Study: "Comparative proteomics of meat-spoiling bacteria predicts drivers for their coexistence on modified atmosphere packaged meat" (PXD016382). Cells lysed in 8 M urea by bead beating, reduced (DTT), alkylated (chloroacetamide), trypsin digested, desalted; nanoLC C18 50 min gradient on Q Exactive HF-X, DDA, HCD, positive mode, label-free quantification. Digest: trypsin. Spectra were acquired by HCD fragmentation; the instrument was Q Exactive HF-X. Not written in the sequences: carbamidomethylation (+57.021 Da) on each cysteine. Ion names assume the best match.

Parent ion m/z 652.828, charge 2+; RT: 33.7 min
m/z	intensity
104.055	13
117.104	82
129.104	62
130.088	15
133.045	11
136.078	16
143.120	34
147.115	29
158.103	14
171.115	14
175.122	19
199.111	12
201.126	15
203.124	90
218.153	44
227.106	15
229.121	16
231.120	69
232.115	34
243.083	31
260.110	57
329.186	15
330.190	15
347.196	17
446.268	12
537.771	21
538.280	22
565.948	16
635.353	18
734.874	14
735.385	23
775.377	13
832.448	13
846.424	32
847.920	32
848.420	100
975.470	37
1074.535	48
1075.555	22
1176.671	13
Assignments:
- y1, 147.12
- y6, 775.38
- y7, 846.42
- y8, 975.47
- y9, 1074.54
- y9(2+), 537.77
- b2, 231.12
- b3, 330.19
- y1-H2O, 129.10
- y1-NH3, 130.09
- a2, 203.12
- imm M, 104.06
Likeliest peptide: MVVEAQESFHK - near certain
Formula: C57H89N15O18S
Matched intensity: 38%
Cleavages seen: 5 of 10
From protein: Glutamyl-tRNA reductase (hemA, A0A1D2KTM0)
Taxon: Brochothrix thermosphacta
Observed mass: 1303.641 Da
Order not fixed by the main ion series: M1-V2, Q6-H10